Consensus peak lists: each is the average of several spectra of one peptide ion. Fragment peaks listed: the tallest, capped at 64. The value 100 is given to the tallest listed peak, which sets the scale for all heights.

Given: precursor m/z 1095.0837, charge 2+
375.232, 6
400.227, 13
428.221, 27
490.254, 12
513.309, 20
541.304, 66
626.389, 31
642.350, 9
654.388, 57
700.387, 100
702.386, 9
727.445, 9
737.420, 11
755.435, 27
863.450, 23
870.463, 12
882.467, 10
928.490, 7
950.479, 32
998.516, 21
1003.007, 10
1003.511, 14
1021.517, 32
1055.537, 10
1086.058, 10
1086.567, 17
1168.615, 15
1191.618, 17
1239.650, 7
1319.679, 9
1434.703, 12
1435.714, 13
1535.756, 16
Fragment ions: 375.232 = y3, 490.254 = y4, 700.387 = y6, 863.450 = y7, 950.479 = y8, 1021.517 = y9, 1191.618 = y11, 1319.679 = y13, 1434.703 = y14, 1535.756 = y15, 1003.007 = y19^2, 428.221 = b4, 541.304 = b5, 654.388 = b6, 755.435 = b7, 870.463 = b8, 998.516 = b10, 1055.537 = b11, 1168.615 = b12, 1239.650 = b13, 1003.511 = y9-H2O, 737.420 = b7-H2O, 400.227 = a4, 513.309 = a5, 626.389 = a6, 727.445 = a7, 1086.058 = parent-H2O^2, 1086.567 = parent-H2O^2+i, 1435.714 = y14+i
Assignment: ALGWLITN(deam)GAGLASYPIDTVR
How sure: very strong, 99%
Modified residues: deamidation on N8; Chemical formula: C100H157N25O30; Calculated monoisotopic mass: 2188.1528 Da

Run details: Material from Zea mays was analysed. These are CID spectra.